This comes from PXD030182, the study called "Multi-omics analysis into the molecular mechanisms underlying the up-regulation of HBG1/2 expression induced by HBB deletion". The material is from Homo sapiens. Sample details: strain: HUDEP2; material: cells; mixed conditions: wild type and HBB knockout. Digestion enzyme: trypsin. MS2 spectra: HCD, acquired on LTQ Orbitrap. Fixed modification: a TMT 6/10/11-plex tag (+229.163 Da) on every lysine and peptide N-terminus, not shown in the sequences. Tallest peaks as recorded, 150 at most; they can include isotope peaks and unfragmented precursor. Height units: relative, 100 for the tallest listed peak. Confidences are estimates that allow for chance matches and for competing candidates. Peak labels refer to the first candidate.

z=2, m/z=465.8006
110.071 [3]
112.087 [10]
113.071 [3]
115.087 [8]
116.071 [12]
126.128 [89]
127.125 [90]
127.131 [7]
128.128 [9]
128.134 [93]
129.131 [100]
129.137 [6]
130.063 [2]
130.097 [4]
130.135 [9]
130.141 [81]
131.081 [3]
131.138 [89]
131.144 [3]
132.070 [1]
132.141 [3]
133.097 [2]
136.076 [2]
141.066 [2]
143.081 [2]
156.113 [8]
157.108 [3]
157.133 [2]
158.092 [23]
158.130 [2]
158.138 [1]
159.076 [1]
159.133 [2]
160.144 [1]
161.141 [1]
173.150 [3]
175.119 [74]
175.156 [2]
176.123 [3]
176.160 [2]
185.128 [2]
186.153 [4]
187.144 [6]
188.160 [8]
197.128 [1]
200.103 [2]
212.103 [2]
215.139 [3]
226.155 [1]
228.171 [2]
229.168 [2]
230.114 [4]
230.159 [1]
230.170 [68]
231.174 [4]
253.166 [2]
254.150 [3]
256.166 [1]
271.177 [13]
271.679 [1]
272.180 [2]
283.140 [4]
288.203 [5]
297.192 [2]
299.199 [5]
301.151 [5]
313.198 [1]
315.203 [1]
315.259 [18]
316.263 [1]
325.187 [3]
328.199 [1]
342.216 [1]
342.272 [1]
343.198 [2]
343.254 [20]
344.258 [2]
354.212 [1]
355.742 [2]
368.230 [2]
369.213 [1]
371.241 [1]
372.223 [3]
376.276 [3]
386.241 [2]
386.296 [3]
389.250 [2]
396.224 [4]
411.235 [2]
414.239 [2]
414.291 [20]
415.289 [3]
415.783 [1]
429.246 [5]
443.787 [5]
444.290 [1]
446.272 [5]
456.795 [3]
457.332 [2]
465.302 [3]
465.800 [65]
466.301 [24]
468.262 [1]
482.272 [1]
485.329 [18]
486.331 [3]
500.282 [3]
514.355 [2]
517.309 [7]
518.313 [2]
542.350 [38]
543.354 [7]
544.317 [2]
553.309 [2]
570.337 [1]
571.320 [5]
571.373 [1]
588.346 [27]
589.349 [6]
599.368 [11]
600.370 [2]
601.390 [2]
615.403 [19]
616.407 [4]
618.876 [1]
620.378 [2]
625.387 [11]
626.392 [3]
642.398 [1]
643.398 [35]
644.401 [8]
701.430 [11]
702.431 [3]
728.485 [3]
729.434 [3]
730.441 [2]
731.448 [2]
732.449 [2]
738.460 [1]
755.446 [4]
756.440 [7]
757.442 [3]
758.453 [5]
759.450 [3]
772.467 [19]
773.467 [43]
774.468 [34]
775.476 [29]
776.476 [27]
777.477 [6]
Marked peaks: 175.119 is y1 +R, 288.203 is y2 +L, 389.250 is y3 +T, 446.272 is y4 +G, 517.309 is y5 +A, 588.346 is y6 +A, 343.254 is b1 +I, 414.291 is b2 +A, 485.329 is b3 +A, 542.350 is b4 +G, 643.398 is b5 +T, 157.108 is y1-H2O, 158.092 is y1-NH3, 271.177 is y2-NH3, 371.241 is y3-H2O, 372.223 is y3-NH3, 429.246 is y4-NH3, 500.282 is y5-NH3, 570.337 is y6-H2O, 571.320 is y6-NH3, 625.387 is b5-H2O, 315.259 is a1, 386.296 is a2, 457.332 is a3, 514.355 is a4, 615.403 is a5, 456.795 is precursor-H2O++, 465.800 is precursor++, 115.087 is internal AA-CO, 131.081 is internal GT-CO, 141.066 is internal GT-H2O, 143.081 is internal AA, 159.076 is internal GT, 187.144 is internal TL-CO, 197.128 is internal TL-H2O, 200.103 is internal AAG, 212.103 is internal AGT-H2O, 215.139 is internal TL, 230.114 is internal AGT, 301.151 is internal AAGT, 343.198 is internal AGTL, 112.087 is imm. R-NH3, 230.170 is intact tag, 126.128 is reporter, 127.125 is reporter, 127.131 is reporter, 128.128 is reporter, 128.134 is reporter, 129.131 is reporter, 129.137 is reporter, 130.135 is reporter, 130.141 is reporter, 131.138 is reporter, 131.144 is reporter, 132.141 is reporter 13C, 176.123 is y1 13C, 231.174 is intact tag 13C, 272.180 is y2-NH3 13C, 316.263 is a1 13C, 344.258 is b1 13C, 466.301 is precursor++ 13C, 486.331 is b3 13C, 518.313 is y5 13C, 543.354 is b4 13C, 589.349 is y6 13C, 616.407 is a5 13C, 626.392 is b5-H2O 13C, 644.401 is b5 13C
Hits:
1) IAAGTLR | 0.99
Precursor error: +0.6 ppm | Bond coverage: 6 of 6 | Species: Homo sapiens | Residues the ladder does not order: none